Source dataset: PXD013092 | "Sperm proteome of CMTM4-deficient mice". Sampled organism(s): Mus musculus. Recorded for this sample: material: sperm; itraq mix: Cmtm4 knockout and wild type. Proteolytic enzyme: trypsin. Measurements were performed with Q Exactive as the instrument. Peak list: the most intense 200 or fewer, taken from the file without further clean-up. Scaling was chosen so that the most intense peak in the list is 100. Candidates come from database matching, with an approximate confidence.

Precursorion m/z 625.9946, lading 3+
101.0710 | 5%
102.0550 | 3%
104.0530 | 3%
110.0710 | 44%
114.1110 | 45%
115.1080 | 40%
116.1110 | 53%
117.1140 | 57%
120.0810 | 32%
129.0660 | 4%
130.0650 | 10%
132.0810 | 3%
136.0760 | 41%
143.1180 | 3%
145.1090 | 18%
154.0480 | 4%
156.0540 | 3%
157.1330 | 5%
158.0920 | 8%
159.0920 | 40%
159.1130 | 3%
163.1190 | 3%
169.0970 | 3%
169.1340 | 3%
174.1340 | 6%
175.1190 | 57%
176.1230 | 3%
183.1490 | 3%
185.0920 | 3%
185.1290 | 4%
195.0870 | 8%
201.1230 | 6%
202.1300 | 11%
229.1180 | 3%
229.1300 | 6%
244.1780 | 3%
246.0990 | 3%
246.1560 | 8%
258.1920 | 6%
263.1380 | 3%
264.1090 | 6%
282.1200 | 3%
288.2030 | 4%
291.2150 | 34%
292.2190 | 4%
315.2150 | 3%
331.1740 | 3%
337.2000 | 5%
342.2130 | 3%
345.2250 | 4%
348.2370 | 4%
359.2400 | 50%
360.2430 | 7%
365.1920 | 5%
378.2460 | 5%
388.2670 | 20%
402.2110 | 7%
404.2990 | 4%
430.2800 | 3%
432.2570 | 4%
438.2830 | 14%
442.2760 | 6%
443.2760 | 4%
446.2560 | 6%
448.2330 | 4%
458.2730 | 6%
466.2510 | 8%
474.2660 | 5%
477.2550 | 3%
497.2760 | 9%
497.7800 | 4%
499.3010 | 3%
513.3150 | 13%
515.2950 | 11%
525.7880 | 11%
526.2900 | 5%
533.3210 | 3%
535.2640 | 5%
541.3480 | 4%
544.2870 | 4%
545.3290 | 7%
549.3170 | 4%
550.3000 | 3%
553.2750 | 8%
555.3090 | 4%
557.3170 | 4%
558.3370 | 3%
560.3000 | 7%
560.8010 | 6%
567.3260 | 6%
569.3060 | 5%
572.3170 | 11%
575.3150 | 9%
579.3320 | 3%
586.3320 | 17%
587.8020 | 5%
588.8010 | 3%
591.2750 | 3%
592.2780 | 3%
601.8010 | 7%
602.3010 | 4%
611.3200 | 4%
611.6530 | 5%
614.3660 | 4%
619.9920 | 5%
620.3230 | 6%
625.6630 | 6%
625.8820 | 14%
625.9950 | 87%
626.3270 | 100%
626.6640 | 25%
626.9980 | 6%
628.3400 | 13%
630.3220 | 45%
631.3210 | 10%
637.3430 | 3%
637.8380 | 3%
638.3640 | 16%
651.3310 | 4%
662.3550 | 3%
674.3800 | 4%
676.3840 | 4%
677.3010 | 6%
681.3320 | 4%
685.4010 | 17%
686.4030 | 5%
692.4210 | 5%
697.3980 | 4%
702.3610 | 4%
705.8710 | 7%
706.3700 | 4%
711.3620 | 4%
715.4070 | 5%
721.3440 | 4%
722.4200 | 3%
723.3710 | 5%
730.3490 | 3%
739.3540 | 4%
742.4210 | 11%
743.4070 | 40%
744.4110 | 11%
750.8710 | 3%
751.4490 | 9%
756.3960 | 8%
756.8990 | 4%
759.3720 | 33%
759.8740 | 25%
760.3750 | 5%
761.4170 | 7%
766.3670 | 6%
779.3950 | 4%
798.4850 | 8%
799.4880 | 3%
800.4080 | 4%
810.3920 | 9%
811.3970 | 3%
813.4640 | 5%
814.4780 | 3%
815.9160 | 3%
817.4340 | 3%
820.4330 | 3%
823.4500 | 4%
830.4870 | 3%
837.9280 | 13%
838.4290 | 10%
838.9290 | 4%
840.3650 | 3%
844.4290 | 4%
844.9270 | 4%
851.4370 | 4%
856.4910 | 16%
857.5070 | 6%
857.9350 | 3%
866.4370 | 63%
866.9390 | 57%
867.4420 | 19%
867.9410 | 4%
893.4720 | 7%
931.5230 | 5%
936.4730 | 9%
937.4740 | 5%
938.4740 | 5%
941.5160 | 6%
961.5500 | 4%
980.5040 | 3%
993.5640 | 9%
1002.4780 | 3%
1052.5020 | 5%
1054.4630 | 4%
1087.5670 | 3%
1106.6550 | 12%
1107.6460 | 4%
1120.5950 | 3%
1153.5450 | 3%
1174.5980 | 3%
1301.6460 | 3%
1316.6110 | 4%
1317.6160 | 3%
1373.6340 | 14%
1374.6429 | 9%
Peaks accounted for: -
Candidates: no reliable match